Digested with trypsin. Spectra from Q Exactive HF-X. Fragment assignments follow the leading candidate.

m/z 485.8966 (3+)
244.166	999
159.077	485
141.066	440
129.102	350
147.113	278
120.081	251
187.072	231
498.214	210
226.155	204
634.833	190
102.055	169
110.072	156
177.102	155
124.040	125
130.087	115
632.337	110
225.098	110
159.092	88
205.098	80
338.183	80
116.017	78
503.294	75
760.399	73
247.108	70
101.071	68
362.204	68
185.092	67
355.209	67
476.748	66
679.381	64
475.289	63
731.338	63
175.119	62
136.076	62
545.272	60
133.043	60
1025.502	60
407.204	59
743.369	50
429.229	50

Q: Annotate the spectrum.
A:
ion	m/z
y1	147.113
y2	244.166
y4	545.272
y6	731.338
b2	225.098
b3	338.183
b4	498.214
y1-H2O	129.102
y1-NH3	130.087
y2-H2O	226.155
Imm-E	102.055
Imm-H	110.072
Imm-C(cam)	133.043
Imm-W	159.092

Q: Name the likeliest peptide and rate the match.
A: HSIC(cam)INGEWDPK
Chance of being right: 0.99